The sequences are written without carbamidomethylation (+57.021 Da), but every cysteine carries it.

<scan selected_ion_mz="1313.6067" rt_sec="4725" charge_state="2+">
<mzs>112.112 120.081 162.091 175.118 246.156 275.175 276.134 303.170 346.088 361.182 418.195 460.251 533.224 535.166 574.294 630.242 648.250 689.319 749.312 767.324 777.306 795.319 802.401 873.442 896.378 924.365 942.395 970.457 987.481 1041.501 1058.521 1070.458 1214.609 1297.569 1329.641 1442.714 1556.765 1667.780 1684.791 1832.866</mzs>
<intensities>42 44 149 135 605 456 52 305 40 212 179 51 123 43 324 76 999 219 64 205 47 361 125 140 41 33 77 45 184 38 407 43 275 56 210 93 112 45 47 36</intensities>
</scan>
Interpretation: [+26.0157]-IYDDDFFQNLDGVANALDNVDAR (prob. 90%)
Mods: an acetaldehyde adduct on the N-terminus; Mass error: +0.2 ppm; Matched intensity: 93%; Protein match: Ubiquitin-like modifier-activating enzyme 1 (UBA1, P22314); Position in protein: 559-581; Residues whose order the peaks leave open: I1-Y2, G12-V13
Labelled peaks:
b5+: 648.250
y2+: 246.156
a2+: 275.175
y10+: 1058.521
b6+: 795.319
y5+: 574.294
b2+: 303.170
y12+: 1214.609
y6+: 689.319
y3+: 361.182
y13+: 1329.641
a6+: 767.324
y9+: 987.481
b3+: 418.195
y8+: 873.442
y1+: 175.118
y7+: 802.401
b4+: 533.224
y15+: 1556.765
y14+: 1442.714
b7+: 942.395
b5-H2O+: 630.242
b10+: 1297.569
int FQ: 276.134
y4+: 460.251
b6-H2O+: 777.306
y9-NH3+: 970.457
immonium F: 120.081
a1+: 112.112
int DDD: 346.088
y10-NH3+: 1041.501

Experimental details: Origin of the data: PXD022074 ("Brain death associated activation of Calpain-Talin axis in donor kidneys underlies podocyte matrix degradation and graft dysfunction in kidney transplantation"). Sample source (organism): Homo sapiens. Recorded for this sample: run type: fraction series; material: kidney cortex biopsy, pooled; fraction: gel slice 07. Proteolysis was carried out with trypsin. Instrument | Q Exactive HF.